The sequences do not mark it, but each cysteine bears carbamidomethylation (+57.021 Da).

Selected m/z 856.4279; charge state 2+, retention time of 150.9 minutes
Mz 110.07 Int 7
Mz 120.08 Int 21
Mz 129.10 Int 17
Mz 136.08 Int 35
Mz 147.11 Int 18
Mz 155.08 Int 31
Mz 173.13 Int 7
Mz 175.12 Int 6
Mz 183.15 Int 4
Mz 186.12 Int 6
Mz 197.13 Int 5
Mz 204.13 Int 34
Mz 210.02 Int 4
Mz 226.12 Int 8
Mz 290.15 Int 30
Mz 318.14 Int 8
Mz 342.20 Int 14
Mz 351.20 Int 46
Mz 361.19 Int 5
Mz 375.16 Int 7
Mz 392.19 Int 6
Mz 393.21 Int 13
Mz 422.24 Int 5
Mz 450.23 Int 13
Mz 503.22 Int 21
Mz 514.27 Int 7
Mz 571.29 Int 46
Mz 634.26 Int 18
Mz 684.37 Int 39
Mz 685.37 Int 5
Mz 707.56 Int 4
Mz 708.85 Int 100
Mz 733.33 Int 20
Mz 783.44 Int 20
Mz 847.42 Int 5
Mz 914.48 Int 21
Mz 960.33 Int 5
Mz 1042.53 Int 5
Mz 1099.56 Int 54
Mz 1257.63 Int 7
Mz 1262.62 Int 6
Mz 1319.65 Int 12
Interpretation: (-17.03)-QIAPGYGQMVLGYFGK (0.99)
Modifications: cyclisation to pyroglutamate on the N-terminus; Chemical formula: C81H118N18O21S; Intensity explained: 83%; Bonds covered: 13 of 15; Neutral mass: 1710.841 Da
Labelled peaks:
| m/z | ion |
|---|---|
| 147.11 | y1+ +K |
| 204.13 | y2+ +G |
| 351.20 | y3+ +F |
| 514.27 | y4+ +Y |
| 571.29 | y5+ +G |
| 684.37 | y6+ +L |
| 783.44 | y7+ +V |
| 914.48 | y8+ +M |
| 1042.53 | y9+ +Q |
| 1099.56 | y10+ +G |
| 1262.62 | y11+ +Y |
| 1319.65 | y12+ +G |
| 708.85 | y13++ +P |
| 393.21 | b4+ |
| 450.23 | b5+ +G |
| 129.10 | y1-H2O+ |
| 186.12 | y2-H2O+ |
| 197.13 | a2+ |
| 422.24 | a5+ |
| 847.42 | parent-H2O++ |
| 155.08 | int(PG) |
| 226.12 | int(APG) |
| 318.14 | int(PGY) |
| 375.16 | int(PGYG) |
| 503.22 | int(PGYGQ) |
| 634.26 | int(PGYGQM) |
| 120.08 | imm F |
| 136.08 | imm Y |

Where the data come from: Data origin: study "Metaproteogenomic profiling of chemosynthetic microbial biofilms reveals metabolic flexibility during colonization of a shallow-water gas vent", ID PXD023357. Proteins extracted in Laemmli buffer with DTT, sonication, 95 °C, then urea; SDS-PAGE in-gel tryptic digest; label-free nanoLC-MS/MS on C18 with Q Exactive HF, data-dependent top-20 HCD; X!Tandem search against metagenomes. Sample conditions: organism: microbial mat metagenome (Epsilon- and Gammaproteobacteria); material: filamentous microbial biofilm; setting: shallow-water marine gas vent, about 3 m depth; extract: total protein, Laemmli buffer and urea, in-gel trypsin digest; method: label-free nanoLC-MS/MS, C18, Q Exactive HF, data-dependent acquisition. The protease used was trypsin.